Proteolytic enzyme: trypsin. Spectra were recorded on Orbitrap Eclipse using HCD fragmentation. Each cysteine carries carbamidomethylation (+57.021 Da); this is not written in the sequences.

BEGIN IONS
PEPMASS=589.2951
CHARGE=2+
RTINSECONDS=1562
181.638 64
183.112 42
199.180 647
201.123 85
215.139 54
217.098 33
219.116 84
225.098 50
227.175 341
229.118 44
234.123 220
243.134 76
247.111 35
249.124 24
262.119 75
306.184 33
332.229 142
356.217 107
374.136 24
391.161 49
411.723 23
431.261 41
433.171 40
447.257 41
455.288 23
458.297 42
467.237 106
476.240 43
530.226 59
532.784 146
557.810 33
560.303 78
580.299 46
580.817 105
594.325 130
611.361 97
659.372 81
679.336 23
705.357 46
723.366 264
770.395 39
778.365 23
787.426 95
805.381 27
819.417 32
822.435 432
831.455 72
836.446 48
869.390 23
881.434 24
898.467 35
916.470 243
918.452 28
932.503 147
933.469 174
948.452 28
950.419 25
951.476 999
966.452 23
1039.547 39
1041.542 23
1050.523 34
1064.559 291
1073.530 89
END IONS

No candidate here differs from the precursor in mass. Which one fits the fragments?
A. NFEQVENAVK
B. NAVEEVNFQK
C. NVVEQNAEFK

Answer: A

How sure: near certain, 99%
Matched peaks:
- a2, 234.123
- b2, 262.119
- b3-NH3, 374.136
- b3, 391.161
- y4, 431.261
- y5, 560.303
- y6, 659.372
- y7-NH3, 770.395
- y7, 787.426
- y8-H2O, 898.467
- y8, 916.470